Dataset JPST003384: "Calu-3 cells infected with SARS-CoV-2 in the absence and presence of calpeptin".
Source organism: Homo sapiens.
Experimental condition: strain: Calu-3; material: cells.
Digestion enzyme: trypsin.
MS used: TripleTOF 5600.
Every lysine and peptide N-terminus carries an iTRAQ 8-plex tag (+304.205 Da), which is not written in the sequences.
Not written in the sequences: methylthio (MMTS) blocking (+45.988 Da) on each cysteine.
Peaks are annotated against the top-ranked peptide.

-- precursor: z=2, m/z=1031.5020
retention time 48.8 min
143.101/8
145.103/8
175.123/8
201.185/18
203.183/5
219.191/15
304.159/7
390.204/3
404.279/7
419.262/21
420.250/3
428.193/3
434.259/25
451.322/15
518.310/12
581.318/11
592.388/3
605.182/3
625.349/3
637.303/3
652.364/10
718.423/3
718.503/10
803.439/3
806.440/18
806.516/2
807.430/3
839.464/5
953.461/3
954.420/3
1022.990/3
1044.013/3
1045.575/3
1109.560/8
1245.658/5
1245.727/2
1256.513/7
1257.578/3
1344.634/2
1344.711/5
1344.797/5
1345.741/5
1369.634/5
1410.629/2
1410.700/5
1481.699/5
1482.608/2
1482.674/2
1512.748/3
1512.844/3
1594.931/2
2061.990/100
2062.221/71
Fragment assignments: y2 = 304.159, b1 = 434.259, b2 = 581.318, b3 = 652.364, y6 = 806.440, b6 = 953.461, p-NH3++ = 1022.990, y9 = 1109.560, b10 = 1369.634, y12 = 1410.629, y13 = 1481.699, p = 2061.990
Best candidate: EFAGEDTSDLFLEER (confidence 99%)
Elemental formula: C83[13C]7H136N21[15N]O33; Error: +2.4 ppm; Explained intensity: 40%; Bond coverage: 7 of 14; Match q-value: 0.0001; From protein: Exportin-1 (XPO1, O14980); Protein positions: 1024-1038; Organism: Homo sapiens; Residues the ladder does not order: G4-D6, T7-D9, F11-E13, E14-R15